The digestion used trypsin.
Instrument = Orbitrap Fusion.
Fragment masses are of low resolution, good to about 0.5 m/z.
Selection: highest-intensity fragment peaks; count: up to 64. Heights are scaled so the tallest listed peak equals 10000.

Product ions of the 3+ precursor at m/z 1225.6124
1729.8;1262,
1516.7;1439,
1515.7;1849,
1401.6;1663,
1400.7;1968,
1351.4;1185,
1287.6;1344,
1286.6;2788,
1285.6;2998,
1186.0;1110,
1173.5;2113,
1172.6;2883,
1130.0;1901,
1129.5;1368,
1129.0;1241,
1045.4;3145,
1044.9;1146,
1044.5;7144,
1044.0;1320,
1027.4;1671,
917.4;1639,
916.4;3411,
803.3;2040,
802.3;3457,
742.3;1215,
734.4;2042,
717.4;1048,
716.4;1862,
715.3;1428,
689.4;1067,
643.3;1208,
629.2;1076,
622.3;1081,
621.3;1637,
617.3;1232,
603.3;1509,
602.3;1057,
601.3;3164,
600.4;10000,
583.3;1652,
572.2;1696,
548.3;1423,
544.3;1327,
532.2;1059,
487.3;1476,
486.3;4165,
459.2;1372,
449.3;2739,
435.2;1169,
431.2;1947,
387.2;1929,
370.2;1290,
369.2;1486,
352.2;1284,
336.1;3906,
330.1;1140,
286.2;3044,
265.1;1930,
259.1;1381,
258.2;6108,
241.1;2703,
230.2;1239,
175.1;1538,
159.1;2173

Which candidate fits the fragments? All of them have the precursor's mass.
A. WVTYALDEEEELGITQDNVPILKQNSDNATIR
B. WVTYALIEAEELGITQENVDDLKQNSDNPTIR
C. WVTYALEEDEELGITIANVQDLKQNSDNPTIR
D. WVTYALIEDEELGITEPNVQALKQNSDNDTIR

WVTYALIEAEELGITQENVDDLKQNSDNPTIR (B). How many b and y ions does each candidate match? 7 for A, 20 for B, 16 for C and 6 for D.

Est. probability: 99%
Peaks accounted for: 159.1 is immonium W, 175.1 is y1, 258.2 is a2, 286.2 is b2, 369.2 is b3-H2O, 387.2 is b3, 486.3 is y4, 487.3 is y4 isotope, 532.2 is b4-H2O, 583.3 is y5-NH3, 600.4 is y5, 601.3 is y5 isotope, 603.3 is b5-H2O, 621.3 is b5, 643.3 is y11^2+, 715.3 is y6, 716.4 is b6-H2O, 717.4 is b6-H2O isotope, 734.4 is b6, 802.3 is y7, 803.3 is y7 isotope, 916.4 is y8, 917.4 is y8 isotope, 1027.4 is y9-NH3, 1044.0 is y18^2+, 1044.5 is y9, 1129.0 is y20^2+ or b20-H2O^2+, 1172.6 is y10, 1173.5 is y10 isotope, 1186.0 is y21^2+, 1285.6 is y11, 1286.6 is y11 isotope, 1400.7 is y12, 1401.6 is y12 isotope, 1515.7 is y13, 1516.7 is y13 isotope